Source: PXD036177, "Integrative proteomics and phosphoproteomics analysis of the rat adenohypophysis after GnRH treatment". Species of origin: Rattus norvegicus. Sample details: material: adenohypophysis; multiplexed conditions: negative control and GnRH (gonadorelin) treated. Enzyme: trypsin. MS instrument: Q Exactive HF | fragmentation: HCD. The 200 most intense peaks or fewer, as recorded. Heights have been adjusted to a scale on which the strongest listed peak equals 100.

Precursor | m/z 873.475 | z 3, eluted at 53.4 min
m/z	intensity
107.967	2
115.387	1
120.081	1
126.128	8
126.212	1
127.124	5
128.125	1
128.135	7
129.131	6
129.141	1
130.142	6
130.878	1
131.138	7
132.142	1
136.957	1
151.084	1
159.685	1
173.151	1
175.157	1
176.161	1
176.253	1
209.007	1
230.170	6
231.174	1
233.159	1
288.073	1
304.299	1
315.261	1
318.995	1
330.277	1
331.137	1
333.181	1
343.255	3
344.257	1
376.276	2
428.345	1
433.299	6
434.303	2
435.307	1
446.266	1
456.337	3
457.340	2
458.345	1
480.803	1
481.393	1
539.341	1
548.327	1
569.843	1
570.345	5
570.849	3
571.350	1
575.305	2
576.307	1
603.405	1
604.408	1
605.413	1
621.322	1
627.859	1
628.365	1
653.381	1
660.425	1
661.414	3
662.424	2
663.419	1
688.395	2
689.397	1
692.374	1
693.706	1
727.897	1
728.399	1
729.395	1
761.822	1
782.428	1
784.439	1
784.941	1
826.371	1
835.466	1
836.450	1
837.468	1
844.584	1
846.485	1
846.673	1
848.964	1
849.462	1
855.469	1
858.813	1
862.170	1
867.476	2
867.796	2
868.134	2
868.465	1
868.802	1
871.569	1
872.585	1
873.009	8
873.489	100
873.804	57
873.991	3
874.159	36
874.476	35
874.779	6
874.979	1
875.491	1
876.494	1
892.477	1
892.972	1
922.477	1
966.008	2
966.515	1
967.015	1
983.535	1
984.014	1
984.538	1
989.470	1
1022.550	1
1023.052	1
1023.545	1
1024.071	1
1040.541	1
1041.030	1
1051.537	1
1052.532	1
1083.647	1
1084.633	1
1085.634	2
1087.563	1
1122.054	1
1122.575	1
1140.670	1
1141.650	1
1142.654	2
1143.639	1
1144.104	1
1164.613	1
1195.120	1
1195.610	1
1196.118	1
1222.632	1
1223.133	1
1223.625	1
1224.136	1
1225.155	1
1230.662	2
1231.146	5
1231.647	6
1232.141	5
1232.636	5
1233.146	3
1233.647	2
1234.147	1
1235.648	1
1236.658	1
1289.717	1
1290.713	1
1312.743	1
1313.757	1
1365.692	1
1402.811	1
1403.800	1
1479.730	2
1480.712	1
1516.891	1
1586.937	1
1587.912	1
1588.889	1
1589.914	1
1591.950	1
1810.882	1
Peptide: (+229.16)-CLELFSELAEDK(+229.16)ENYK(+229.16) - 99%
Mods: a TMT 6/10/11-plex tag on the N-terminus, a TMT 6/10/11-plex tag on K12 and a TMT 6/10/11-plex tag on K16 | Formula: C109[13C]12H191N22[15N]3O36S | Bonds covered: 15 of 15 | Observed mass: 2617.403 Da
Peak identities:
  120.081 imm F
  126.128 reporter
  127.124 reporter
  128.125 reporter
  128.135 reporter
  129.131 reporter
  129.141 reporter
  130.142 reporter
  131.138 reporter
  132.142 reporter M+1
  230.170 intact tag
  231.174 intact tag M+1
  333.181 b1
  376.276 y1
  446.266 b2
  539.341 y2
  570.345 y5++
  570.849 y5++ M+1
  571.350 y5++ M+2
  575.305 b3
  576.307 b3 M+1
  627.859 y6++
  628.365 y6++ M+1
  653.381 y3
  688.395 b4
  689.397 b4 M+1
  692.374 y7++
  727.897 y8++
  728.399 y8++ M+1
  782.428 y4
  784.439 y9++
  784.941 y9++ M+1
  835.466 b5
  848.964 y10++
  849.462 y10++ M+1
  867.476 p-H2O+++
  867.796 p-NH3+++
  868.134 p-NH3+++ M+1
  868.465 p-NH3+++ M+2
  868.802 p-NH3+++ M+3
  892.477 y11++
  892.972 y11++ M+1
  922.477 b6
  966.008 y12++
  966.515 y12++ M+1
  967.015 y12++ M+2
  983.535 b13++
  1022.550 y13++
  1023.052 y13++ M+1
  1023.545 a7
  1040.541 b14++
  1051.537 b7
  1052.532 b7 M+1
  1122.054 b15++
  1143.639 y15++
  1164.613 b8
  1235.648 b9
  1236.658 b9 M+1
  1479.730 b11